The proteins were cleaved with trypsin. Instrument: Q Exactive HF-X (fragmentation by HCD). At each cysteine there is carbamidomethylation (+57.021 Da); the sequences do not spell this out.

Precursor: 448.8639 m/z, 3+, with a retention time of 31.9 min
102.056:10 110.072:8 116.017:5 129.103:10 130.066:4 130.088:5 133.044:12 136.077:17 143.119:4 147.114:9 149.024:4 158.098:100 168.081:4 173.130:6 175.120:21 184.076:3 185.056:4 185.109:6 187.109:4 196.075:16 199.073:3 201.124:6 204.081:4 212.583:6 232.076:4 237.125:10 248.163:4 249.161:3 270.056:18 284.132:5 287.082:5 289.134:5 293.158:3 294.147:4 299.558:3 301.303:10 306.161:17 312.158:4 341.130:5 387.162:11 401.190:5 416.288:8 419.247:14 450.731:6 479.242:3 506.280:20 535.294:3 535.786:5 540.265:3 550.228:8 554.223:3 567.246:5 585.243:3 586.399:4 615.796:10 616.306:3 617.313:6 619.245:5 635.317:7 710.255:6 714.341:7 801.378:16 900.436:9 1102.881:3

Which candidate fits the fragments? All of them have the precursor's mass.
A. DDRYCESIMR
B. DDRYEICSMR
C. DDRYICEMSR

Answer: A
Matched ions (b and y): 8 for A, 4 for B and 3 for C.

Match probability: 99%
Assigned peaks: 158.098 [y1-NH3] | 175.120 [y1] | 506.280 [y4] | 306.161 [y2] | 136.077 [Imm-Y] | 419.247 [y3] | 133.044 [Imm-C(cam)] | 387.162 [b3] | 102.056 [Imm-E] | 550.228 [b4] | 635.317 [y5] | 173.130 [internal-SI-CO] | 201.124 [internal-SI] | 710.255 [b5] | 617.313 [y5-H2O] | 289.134 [y2-NH3]